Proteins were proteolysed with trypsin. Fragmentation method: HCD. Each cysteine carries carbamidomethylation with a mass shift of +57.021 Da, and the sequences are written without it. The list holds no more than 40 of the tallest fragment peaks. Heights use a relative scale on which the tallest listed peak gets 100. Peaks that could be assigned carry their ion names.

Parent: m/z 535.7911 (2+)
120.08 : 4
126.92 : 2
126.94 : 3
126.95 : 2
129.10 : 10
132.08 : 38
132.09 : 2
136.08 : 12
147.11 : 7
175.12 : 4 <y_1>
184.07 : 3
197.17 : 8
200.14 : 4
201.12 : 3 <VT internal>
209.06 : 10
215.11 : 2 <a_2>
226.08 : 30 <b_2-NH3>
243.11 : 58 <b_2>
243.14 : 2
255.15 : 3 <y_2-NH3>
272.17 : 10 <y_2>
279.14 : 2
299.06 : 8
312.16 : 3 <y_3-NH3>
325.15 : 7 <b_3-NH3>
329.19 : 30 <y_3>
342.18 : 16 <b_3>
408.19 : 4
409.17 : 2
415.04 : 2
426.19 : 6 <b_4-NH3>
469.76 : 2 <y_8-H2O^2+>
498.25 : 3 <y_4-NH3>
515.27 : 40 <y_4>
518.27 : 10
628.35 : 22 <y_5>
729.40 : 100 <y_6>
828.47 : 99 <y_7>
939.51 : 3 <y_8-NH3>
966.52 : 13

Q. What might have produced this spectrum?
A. NQVTLWGPR (0.99)

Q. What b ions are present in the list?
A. b2 and b3.

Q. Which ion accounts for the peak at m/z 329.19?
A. Identity of m/z 329.19: y_3 - the last 3 residues (GPR), charge 1+.

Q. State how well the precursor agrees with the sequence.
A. The m/z calculates to 535.7907, so the error is +0.7 ppm.